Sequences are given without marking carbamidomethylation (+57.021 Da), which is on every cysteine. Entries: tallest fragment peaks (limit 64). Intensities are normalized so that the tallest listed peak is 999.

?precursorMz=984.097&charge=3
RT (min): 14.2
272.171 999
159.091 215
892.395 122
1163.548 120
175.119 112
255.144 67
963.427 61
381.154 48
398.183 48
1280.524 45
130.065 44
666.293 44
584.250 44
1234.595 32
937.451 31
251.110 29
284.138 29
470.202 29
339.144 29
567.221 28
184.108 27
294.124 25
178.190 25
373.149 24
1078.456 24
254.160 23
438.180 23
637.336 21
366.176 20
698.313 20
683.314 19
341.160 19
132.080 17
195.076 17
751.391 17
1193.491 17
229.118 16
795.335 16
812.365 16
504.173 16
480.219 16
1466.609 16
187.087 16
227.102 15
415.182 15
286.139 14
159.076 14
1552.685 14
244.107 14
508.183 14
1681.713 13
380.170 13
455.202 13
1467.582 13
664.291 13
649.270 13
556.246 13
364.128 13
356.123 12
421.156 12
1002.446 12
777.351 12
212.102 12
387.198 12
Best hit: NPWGEVEWSGAWSDDAPEWNHIDPR [99%]
Modifications: none
Bonds covered: 14 of 24
Observed mass: 2949.269 Da
Marked peaks:
159.091  imm. W
175.119  y(1)
184.108  a(2)
195.076  b(2)-17
212.102  b(2)
227.102  int PE
229.118  int EV
244.107  int WG
254.160  y(2)-18
255.144  y(2)-17
272.171  y(2)
284.138  int PW
286.139  int GEV
341.160  int PWG
366.176  int HID
373.149  int WGE
380.170  b(3)-18
381.154  b(3)-17
387.198  y(3)
398.183  b(3)
415.182  int GEVE
438.180  b(4)-17
455.202  b(4)
470.202  int PWGE
480.219  int NHID
504.173  int WSDD
567.221  b(5)-17
584.250  b(5)
637.336  y(5)
666.293  b(6)-17
683.314  b(6)
698.313  int PWGEVE
751.391  y(6)
795.335  b(7)-17
812.365  b(7)
937.451  y(7)
1163.548  y(9)
1234.595  y(10)

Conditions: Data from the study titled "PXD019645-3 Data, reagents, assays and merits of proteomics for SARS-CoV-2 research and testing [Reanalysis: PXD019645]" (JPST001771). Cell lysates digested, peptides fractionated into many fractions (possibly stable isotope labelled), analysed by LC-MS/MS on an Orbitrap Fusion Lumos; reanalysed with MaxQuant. Recorded for this sample: material: cells. Digest: trypsin. Mass spectrometer used: Orbitrap Fusion Lumos.